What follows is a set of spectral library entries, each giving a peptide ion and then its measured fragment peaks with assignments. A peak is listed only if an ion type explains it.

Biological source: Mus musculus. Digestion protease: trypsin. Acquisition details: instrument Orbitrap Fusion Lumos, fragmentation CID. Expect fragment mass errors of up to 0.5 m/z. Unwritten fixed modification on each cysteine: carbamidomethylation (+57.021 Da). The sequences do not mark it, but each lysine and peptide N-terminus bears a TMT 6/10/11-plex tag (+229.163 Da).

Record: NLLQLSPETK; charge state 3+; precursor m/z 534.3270
352.27	100	y4^2
376.25	28	y1
377.25	5	y1 isotope
395.82	14	y5^2
406.37	41	b5^2
449.87	77	b6^2
452.43	6	y6^2
477.40	12	y2
489.47	15	b7-H2O^2
516.37	15	y7^2
528.45	11	precursor-H2O^3
604.41	9	b9-H2O^2
613.53	11	b9^2
685.40	6	y4-H2O
698.52	13	b4
699.45	5	b4 isotope
703.44	52	y4
704.38	13	y4 isotope
811.60	8	b5
898.61	36	b6
899.57	14	b6 isotope
Certainty: 0.99

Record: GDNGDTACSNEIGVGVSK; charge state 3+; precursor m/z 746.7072
376.31	38	y1
463.31	73	y2
464.32	10	y2 isotope
562.41	23	y3
619.41	65	y4
620.30	12	y4 isotope
675.95	56	b11^2
718.40	15	y5
723.49	14	b12-H2O^2
725.40	9	y12^2
732.41	33	b12^2
760.82	34	b13^2
775.56	34	y6
801.57	14	b14-H2O^2
810.30	62	b14^2
839.13	65	b15^2
860.39	14	b7
879.52	8	b16-H2O^2
888.54	100	y7
889.47	7	y7 isotope
923.15	13	b17-H2O^2
931.89	36	b17^2
1020.49	7	b8
1350.58	9	b11
1463.66	8	b12
Certainty: 0.99

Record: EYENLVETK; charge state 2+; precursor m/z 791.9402
331.19	28	a1
359.25	51	b1
376.30	30	y1
477.33	76	y2
522.31	34	b2
588.33	21	y3-H2O
606.42	91	y3
651.35	73	b3
705.49	76	y4
765.32	68	b4
783.16	100	precursor-H2O^2
818.46	34	y5
850.42	28	a5
878.43	90	b5
879.43	23	b5 isotope
932.51	53	y6
977.54	87	b6
978.44	23	b6 isotope
1061.62	50	y7
1106.54	95	b7
1107.62	24	b7 isotope
1207.66	34	b8
1224.68	94	y8
1225.62	35	y8 isotope
Certainty: 0.99

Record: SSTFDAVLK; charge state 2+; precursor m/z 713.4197
376.23	40	a2 or y1
489.38	44	y2
588.43	14	y3
659.53	91	y4
704.47	52	precursor-H2O^2
767.43	100	b5
774.58	18	y5
838.47	26	b6
921.53	14	y6
937.51	34	b7
1050.56	34	b8
1109.64	15	y8
Certainty: 0.99